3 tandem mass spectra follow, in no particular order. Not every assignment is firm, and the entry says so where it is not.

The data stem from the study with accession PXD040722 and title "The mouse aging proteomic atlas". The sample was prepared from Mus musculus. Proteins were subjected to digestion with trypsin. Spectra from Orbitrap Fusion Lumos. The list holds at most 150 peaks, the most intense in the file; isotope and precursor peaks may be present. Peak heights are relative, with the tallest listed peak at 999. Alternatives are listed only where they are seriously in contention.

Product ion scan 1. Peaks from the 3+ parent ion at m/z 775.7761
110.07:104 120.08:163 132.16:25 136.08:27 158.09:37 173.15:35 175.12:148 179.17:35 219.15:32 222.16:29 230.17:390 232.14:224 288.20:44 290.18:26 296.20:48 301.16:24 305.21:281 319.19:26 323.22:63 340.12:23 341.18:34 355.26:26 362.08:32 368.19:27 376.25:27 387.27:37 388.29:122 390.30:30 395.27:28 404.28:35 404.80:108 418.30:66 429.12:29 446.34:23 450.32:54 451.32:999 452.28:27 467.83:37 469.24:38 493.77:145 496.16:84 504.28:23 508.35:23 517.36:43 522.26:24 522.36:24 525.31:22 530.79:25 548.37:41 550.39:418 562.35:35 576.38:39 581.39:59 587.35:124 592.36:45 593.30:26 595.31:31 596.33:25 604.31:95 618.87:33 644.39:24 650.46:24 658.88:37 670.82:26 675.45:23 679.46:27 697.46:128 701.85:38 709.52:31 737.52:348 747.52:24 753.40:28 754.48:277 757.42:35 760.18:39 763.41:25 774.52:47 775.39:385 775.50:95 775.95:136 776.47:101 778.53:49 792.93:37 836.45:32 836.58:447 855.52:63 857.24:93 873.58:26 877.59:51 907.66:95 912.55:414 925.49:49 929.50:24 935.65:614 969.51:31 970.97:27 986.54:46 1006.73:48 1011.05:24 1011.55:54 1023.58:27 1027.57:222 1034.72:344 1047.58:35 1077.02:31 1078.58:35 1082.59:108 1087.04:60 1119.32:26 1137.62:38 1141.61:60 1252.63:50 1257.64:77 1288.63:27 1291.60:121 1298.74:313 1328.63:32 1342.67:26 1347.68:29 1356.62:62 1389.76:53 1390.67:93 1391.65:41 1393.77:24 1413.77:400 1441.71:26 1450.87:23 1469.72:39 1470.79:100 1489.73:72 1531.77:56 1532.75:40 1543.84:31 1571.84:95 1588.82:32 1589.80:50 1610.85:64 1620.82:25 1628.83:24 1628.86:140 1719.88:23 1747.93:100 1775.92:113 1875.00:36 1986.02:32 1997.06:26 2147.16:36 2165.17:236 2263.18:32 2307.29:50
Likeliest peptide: [+304.2071]-K[+304.2071]VVVC[+45.9877]DN[+0.9840]GTGFVK[+304.2071]
Est. probability: 90%
Annotation: 120.08 [immonium F], 305.21 [intact tag], 451.32 [y1], 550.39 [y2], 592.36 [b5++], 697.46 [y3], 709.52 [a1], 737.52 [b1], 754.48 [y4], 836.58 [b2], 855.52 [y5], 907.66 [a3], 912.55 [y6], 929.50 [b12-NH3++], 935.65 [b3], 1006.73 [a4], 1027.57 [y7], 1034.72 [b4], 1291.60 [y9], 1298.74 [b6], 1390.67 [y10], 1413.77 [b7], 1470.79 [b8], 1489.73 [y11], 1543.84 [a9], 1571.84 [b9], 1610.85 [b10-H2O], 1628.86 [b10], 1747.93 [a11], 1775.92 [b11], 1875.00 [b12]

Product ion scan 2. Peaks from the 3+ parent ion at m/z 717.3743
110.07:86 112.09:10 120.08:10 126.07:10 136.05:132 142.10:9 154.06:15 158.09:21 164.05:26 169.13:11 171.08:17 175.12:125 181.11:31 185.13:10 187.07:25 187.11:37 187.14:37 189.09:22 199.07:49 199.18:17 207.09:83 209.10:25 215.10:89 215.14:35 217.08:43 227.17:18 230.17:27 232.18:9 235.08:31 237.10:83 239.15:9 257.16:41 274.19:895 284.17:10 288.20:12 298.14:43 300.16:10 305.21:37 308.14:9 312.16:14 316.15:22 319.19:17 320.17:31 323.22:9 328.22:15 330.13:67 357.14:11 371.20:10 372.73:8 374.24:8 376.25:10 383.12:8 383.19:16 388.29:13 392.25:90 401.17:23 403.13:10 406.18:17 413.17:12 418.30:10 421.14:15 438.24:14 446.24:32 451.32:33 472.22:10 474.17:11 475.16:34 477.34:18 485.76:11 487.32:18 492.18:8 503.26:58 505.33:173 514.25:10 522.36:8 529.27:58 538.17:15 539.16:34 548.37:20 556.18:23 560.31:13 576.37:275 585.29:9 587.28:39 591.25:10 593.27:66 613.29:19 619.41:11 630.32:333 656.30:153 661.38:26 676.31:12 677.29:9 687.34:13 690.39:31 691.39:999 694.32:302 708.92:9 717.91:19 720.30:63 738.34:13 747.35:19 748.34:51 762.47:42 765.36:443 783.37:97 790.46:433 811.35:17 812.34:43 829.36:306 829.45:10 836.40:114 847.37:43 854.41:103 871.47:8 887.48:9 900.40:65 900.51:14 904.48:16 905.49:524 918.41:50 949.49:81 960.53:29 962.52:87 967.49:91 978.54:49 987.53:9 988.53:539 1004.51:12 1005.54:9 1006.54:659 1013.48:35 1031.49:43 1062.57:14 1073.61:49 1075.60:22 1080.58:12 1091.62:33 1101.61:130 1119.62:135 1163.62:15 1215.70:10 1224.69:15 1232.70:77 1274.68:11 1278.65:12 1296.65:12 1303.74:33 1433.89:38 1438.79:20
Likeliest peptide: [+304.2071]-SLADVDTILAH[+15.9949]TM[+15.9949]GDVR
Est. probability: 90%
Chemical formula: C84[13C]7H153N23[15N]2O32S
From protein: Laminin subunit beta-2 (Lamb2, Q61292)
Species: Mus musculus
Annotation: 110.07 [immonium H], 112.09 [immonium R-NH3], 158.09 [y1-NH3], 175.12 [y1], 185.13 [int LA], 187.07 [int AD], 187.11 [int DV-CO], 187.14 [int TI-CO], 189.09 [int DT-CO], 199.07 [int DT-H2O], 199.18 [int IL-CO], 215.10 [int DV], 215.14 [int TI], 217.08 [int DT], 227.17 [int IL], 257.16 [y2-NH3], 274.19 [y2], 298.14 [int VDT-H2O], 300.16 [int LAD], 305.21 [intact tag], 316.15 [int VDT], 328.22 [int TIL], 330.13 [int DVD], 371.20 [y3-H2O], 392.25 [b1], 401.17 [int ADVD], 421.14 [int TM[+15.9949]GD], 446.24 [y4], 477.34 [a2], 487.32 [b2-H2O], 505.33 [b2], 529.27 [y5-CH4SO], 548.37 [a3], 576.37 [b3], 593.27 [y5], 630.32 [y6-CH4SO], 676.31 [y6-H2O], 677.29 [y6-NH3], 691.39 [b4], 694.32 [y6], 762.47 [a5], 783.37 [y7-CH4SO], 790.46 [b5], 829.36 [y7-H2O], 847.37 [y7], 854.41 [y8-CH4SO], 887.48 [b6-H2O], 900.40 [y8-H2O], 905.49 [b6], 918.41 [y8], 967.49 [y9-CH4SO], 978.54 [a7], 988.53 [b7-H2O], 1006.54 [b7], 1013.48 [y9-H2O], 1031.49 [y9], 1080.58 [y10-CH4SO], 1091.62 [a8], 1101.61 [b8-H2O], 1119.62 [b8], 1232.70 [b9], 1296.65 [y12-CH4SO], 1303.74 [b10], 1438.79 [b11-H2O]

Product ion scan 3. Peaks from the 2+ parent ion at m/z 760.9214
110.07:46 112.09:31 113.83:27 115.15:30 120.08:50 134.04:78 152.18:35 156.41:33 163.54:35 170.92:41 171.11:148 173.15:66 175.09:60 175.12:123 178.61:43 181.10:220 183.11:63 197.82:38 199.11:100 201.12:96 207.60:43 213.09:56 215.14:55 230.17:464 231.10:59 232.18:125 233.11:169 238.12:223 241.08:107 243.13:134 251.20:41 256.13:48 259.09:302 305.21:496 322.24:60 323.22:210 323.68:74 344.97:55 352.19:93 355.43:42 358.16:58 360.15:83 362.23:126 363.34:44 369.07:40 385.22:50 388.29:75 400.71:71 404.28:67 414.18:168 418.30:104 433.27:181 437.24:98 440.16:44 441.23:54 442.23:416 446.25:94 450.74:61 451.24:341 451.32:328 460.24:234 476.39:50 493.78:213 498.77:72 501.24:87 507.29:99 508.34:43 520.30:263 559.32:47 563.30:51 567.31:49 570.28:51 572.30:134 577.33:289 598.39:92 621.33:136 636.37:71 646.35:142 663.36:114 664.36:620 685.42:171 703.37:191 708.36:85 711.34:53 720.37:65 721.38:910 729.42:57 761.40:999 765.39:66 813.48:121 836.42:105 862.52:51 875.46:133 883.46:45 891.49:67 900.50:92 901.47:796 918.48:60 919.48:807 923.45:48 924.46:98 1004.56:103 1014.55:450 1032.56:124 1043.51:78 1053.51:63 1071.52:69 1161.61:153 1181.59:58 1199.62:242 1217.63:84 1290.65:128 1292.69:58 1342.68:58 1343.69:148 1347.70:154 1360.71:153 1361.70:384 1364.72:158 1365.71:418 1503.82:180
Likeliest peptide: [+304.2071]-W[+15.9949]NSGASFK[+304.2071]
Est. probability: 40%
Annotation: 120.08 [immonium F], 305.21 [intact tag], 451.32 [y1], 498.77 [y7-H2O++], 507.29 [b1], 598.39 [y2], 621.33 [b2], 685.42 [y3], 708.36 [b3], 765.39 [b4], 813.48 [y5], 836.42 [b5], 900.50 [y6], 923.45 [b6], 1014.55 [y7]